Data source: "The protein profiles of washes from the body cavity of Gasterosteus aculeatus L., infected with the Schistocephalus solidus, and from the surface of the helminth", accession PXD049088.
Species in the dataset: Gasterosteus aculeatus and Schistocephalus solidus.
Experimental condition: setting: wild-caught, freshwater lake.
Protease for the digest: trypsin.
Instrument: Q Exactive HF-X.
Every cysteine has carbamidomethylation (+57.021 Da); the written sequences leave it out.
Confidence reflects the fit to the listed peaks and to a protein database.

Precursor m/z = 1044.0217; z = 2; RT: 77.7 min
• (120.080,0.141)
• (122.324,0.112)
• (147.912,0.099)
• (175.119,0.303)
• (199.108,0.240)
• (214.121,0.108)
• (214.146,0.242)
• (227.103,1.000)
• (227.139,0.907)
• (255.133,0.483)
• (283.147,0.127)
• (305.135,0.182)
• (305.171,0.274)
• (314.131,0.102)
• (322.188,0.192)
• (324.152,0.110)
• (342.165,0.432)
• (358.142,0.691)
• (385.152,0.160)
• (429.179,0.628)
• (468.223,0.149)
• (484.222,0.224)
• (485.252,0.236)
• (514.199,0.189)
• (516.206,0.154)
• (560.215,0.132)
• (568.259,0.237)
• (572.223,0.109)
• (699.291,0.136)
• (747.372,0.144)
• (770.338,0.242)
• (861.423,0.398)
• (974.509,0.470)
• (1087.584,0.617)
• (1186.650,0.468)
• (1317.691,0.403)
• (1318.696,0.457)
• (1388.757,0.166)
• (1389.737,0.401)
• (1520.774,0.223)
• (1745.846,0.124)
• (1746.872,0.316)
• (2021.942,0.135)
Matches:
1. (+26)-DLSPEMAMVLINYVYFR	highly likely
Modified residues: an acetaldehyde adduct on the N-terminus; Calculated monoisotopic mass: 2086.0268 Da; Bond coverage: 13 of 16; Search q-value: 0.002; Observed mass: 2086.029 Da; Order not fixed by the main ion series: D1-L2, P4-E5, Y13-V14
Marked peaks:
  175.119 y1
  322.188 y2
  485.252 y3
  747.372 y5
  861.423 y6
  974.509 y7
  1087.584 y8
  1186.650 y9
  1317.691 y10
  1388.757 y11
  1745.846 y14
  255.133 b2
  342.165 b3
  568.259 b5
  699.291 b6
  770.338 b7
  468.223 y3-NH3
  324.152 b3-H2O
  227.139 a2
  199.108 internal PE-CO
  227.103 internal PE
  314.131 internal SPE
  358.142 internal PEM
  429.179 internal PEMA
  560.215 internal PEMAM
  120.080 imm(F)
  1318.696 y10 iso1